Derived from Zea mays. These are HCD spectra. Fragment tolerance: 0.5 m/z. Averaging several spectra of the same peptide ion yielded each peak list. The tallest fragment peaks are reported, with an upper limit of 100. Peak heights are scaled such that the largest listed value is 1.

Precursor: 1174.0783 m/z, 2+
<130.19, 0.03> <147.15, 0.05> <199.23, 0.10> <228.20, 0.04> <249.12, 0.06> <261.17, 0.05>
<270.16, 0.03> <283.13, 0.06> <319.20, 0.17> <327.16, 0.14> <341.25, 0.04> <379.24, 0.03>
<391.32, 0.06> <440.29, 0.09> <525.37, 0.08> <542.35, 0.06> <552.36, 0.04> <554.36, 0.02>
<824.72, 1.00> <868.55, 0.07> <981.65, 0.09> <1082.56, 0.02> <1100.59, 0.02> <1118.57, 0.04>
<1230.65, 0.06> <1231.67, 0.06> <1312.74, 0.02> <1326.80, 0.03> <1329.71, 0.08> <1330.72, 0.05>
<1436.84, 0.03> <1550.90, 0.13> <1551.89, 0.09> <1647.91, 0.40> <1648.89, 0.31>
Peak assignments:
* 130.19 = y1-NH3+
* 147.15 = y1+
* 199.23 = a2+
* 319.20 = y3+
* 525.37 = a4+
* 824.72 = y15++
* 868.55 = y8+
* 981.65 = y9+
* 1436.84 = y13-NH3+
* 1550.90 = y14+
* 1551.89 = y14+ 13C
* 1647.91 = y15+
* 1648.89 = y15+ 13C
Proposed peptide: LLYYFPPQDNDLSSYLVGDK, 0.90
Modifications: none
Elemental formula: C110H159N23O34
Intensity explained: 70%
Cleavages seen: 6 of 19
Order not fixed by the main ion series: L1-F5, P7-D11, S13-V17, G18-D19